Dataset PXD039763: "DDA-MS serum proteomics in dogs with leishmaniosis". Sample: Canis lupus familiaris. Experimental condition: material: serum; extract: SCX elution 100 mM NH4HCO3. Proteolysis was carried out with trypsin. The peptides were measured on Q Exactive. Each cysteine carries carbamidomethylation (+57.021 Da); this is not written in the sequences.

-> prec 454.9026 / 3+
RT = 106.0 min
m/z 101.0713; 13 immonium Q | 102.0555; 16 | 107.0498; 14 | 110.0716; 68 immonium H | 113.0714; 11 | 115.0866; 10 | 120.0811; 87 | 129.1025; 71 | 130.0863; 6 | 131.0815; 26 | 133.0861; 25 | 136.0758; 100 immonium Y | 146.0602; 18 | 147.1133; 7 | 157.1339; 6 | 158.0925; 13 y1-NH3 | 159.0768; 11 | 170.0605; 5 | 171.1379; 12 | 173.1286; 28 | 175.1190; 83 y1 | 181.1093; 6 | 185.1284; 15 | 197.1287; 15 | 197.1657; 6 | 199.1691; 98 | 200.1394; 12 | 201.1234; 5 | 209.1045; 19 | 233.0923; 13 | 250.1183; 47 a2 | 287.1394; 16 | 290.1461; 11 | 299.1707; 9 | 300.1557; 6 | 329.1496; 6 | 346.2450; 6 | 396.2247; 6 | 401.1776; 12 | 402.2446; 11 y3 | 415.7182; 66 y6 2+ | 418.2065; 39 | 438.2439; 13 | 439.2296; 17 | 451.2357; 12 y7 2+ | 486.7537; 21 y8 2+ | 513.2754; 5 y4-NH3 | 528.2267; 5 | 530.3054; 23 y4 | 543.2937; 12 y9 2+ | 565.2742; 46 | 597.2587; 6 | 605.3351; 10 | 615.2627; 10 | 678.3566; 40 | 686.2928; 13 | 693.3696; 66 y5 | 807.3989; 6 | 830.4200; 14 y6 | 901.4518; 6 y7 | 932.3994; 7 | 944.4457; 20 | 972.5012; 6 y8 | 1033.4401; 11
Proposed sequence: NYLAAHYQNLR (near certain)
Mods: none
Error: +1.4 ppm
Share of listed intensity explained: 40%
Species: Canis lupus